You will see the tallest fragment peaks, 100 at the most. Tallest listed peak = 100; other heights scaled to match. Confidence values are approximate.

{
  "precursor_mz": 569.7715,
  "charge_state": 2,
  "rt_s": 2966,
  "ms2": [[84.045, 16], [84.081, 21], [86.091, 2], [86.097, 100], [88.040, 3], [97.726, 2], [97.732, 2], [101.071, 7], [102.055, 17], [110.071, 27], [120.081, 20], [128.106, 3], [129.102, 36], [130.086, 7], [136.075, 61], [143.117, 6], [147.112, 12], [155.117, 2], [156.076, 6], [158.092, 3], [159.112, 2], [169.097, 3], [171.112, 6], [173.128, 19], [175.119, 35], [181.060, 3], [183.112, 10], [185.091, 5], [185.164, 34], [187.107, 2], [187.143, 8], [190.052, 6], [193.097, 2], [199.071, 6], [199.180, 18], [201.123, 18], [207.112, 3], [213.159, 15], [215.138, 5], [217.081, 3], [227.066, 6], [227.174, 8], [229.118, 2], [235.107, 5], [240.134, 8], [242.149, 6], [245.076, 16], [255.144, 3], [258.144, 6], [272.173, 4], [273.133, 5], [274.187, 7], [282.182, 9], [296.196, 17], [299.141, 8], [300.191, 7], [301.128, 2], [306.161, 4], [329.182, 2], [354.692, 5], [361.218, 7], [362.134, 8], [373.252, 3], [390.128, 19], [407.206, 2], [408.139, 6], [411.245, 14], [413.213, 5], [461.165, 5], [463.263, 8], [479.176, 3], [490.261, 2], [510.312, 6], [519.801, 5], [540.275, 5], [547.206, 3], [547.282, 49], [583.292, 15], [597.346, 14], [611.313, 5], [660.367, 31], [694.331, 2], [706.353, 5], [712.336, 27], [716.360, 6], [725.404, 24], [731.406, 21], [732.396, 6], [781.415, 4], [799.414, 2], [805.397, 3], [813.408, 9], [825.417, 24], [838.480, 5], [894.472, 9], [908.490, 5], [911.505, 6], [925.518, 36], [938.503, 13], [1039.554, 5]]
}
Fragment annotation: imm. E-H2O = 84.045, imm. L/I = 86.097, imm. D = 88.040, a1 = 102.055, imm. Y = 136.075, y1-NH3 = 158.092, y1 = 175.119, a2 = 217.081, b2-H2O = 227.066, int. ALG = 242.149, b2 = 245.076, y2 = 274.187, y3 = 361.218, b3-H2O = 390.128, b3 = 408.139, b4-H2O = 461.165, b4 = 479.176, y4 = 490.261, y5 = 547.282, y6 = 660.367, y7 = 731.406, y8 = 894.472
Possible sequences:
- EDYALGESVR (confidence 0.99)
Molecular formula: C48H75N13O19; Precursor error: -1.6 ppm; Matched intensity: 38%; Backbone bonds with an ion: 8 of 9; Protein match: E3 ubiquitin-protein ligase RNF126 (Rnf126, Q91YL2); Protein's organism: Mus musculus
Likely also present: VLSIQSHVVR, charge 2, m/z 569.34; its peaks: b2 = 213.159, b3 = 300.191, y3 = 373.252, y4 = 510.312, y5 = 597.346, y6 = 725.404, y8 = 925.518

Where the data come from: organism=Mus musculus. Conditions of this sample: material: whole brain; genotype: microglia-specific Grb2 knockout (Cx3cr1-Cre Grb2 fl/fl); health: hydrocephalus. enzyme=trypsin. Tandem mass spectra were obtained on Q Exactive Plus by means of HCD fragmentation.